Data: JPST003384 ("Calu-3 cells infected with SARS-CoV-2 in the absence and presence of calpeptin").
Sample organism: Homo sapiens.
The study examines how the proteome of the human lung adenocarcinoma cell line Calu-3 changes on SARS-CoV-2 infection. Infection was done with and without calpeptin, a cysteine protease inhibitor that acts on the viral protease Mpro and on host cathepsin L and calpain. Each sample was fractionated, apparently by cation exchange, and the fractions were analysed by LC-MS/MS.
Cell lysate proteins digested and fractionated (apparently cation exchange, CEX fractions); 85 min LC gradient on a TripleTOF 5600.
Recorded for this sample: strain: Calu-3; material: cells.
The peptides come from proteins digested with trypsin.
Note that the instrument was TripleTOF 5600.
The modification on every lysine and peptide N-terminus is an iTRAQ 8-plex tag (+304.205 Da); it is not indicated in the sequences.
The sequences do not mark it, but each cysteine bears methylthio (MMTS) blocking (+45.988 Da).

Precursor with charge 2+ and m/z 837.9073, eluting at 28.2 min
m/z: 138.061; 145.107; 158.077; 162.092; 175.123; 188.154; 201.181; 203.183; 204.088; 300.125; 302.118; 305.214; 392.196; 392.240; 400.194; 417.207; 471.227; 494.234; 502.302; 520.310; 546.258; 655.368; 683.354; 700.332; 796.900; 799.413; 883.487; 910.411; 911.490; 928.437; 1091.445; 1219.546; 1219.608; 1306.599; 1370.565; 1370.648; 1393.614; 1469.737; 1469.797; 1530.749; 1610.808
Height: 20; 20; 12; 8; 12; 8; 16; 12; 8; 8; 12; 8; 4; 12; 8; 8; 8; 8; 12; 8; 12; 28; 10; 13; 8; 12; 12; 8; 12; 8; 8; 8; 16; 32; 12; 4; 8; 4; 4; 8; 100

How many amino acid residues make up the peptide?
It has 11 residues.

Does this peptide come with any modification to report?
Yes, namely oxidation on M6.

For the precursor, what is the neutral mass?
Neutral mass = 2 × (m/z − 1.00728) = 1673.800 Da.

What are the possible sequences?
1. SQYEVM[+15.9949]AEQNR (confidence 0.99)

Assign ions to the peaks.
b1 392.240; y3-NH3 400.194; b2-H2O 502.302; b2 520.310; y4 546.258; a3 655.368; b3 683.354; y6-CH4SO 700.332; b5 911.490; y8-CH4SO 928.437